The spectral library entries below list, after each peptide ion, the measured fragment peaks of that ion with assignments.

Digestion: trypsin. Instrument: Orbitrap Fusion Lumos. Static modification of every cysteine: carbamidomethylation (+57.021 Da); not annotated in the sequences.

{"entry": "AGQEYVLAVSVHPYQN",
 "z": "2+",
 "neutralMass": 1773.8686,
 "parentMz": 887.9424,
 "mz": [186.087, 235.118, 241.082, 243.109, 244.092, 257.124, 258.108, 261.121, 292.129, 293.113, 315.130, 324.167, 353.219, 380.171, 386.166, 389.181, 392.182, 404.146, 421.172, 423.235, 440.216, 452.285, 466.276, 494.271, 504.210, 521.235, 549.231, 579.359, 603.272, 607.355, 640.283, 658.292, 749.328, 762.358, 844.392, 902.452, 943.457, 1014.497, 1127.580, 1226.641],
 "intensity": [22, 22, 14, 13, 12, 36, 19, 32, 13, 21, 19, 21, 13, 23, 22, 34, 14, 15, 11, 12, 12, 16, 19, 25, 45, 100, 17, 12, 12, 29, 58, 30, 14, 18, 40, 15, 22, 36, 36, 25],
 "ion": ["GQ internal", "HP internal", "", "y2-H2O", "y2-NH3", "b3", "QE internal", "y2", "YQ internal", "EY internal", "GQE internal", "SVH internal", "", "", "b4", "PYQ internal", "EYV internal", "", "QEY internal", "VSVH internal", "", "", "", "", "y4-NH3", "y4", "b5", "", "", "", "", "y5", "", "", "y7", "", "y8", "y9", "y10", "y11"]}
Confidence: 0.99

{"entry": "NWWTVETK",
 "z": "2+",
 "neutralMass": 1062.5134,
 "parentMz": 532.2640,
 "mz": [129.102, 130.065, 142.061, 147.113, 159.092, 173.129, 175.119, 187.108, 201.124, 235.109, 248.161, 256.108, 270.123, 273.135, 282.182, 284.104, 288.135, 301.130, 330.167, 359.193, 369.193, 373.164, 377.203, 436.197, 476.272, 516.246, 541.239, 549.282, 577.320, 609.358, 664.310, 745.387, 746.379, 763.391, 803.395, 876.457, 900.406, 959.462, 963.494, 1029.474],
 "intensity": [8, 14, 7, 8, 30, 6, 6, 6, 8, 6, 28, 14, 5, 60, 10, 7, 5, 10, 6, 18, 6, 5, 14, 5, 17, 6, 6, 18, 46, 5, 44, 7, 6, 100, 5, 19, 6, 11, 23, 7],
 "ion": ["y1-H2O", "", "", "y1", "imm W", "TV-CO internal", "", "", "TV internal", "", "y2", "", "WT-H2O internal", "a2", "", "b2-NH3", "WT internal", "b2", "TVE internal", "y3-H2O", "", "WW internal", "y3", "", "y4", "WTVE internal", "", "", "y5", "", "", "y6-H2O", "y6-NH3", "", "", "", "", "", "", ""]}
Confidence: 0.99

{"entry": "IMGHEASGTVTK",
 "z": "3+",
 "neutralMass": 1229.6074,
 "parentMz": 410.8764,
 "mz": [120.080, 129.102, 130.086, 133.043, 136.075, 147.113, 167.093, 169.134, 173.129, 175.119, 195.087, 201.123, 217.137, 230.150, 248.161, 272.171, 275.208, 324.131, 326.129, 347.229, 369.176, 395.165, 444.282, 447.226, 455.172, 505.286, 591.277, 592.331, 593.274, 623.311, 663.362, 664.336, 692.355, 707.354, 753.299, 771.311, 774.401, 792.409, 929.474, 1125.561],
 "intensity": [22, 100, 43, 14, 19, 77, 11, 39, 16, 46, 32, 10, 21, 17, 66, 11, 13, 20, 33, 19, 11, 12, 24, 20, 19, 11, 15, 13, 16, 12, 33, 17, 16, 25, 20, 21, 20, 52, 50, 15],
 "ion": ["", "y1-H2O", "y1-NH3", "", "", "y1", "", "", "", "", "", "", "a2", "y2-H2O", "y2", "", "", "GHE internal", "MGH internal", "y3", "", "GHEA internal", "", "", "MGHE internal", "", "", "y6", "", "", "y7", "", "", "", "", "", "y8-H2O", "y8", "y9", ""]}
Confidence: 0.99